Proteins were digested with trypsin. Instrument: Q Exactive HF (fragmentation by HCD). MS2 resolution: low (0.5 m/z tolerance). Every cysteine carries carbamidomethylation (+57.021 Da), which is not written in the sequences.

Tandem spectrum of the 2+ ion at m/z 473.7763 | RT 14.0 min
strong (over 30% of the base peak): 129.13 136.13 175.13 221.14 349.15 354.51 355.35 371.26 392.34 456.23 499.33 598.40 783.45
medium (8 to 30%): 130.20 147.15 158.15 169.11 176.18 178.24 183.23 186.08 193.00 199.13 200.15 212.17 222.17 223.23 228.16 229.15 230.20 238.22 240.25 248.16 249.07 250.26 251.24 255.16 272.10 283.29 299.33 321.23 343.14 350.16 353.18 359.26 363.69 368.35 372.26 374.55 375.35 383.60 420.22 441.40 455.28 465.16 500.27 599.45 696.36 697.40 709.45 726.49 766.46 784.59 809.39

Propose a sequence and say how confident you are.
YGQVKPVR
P(correct): 0.99

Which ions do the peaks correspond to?
y3 371.26, y1 175.13, y5 598.40, y4 499.33, y7(2+) 392.34, b3 349.15, y7 783.45, b2 221.14, y6 726.49, y5 isotope 599.45, y7-NH3 766.46, y3 isotope 372.26, y4 isotope 500.27, y7 isotope 784.59, a3 321.23, b3 isotope 350.16, y6-NH3 709.45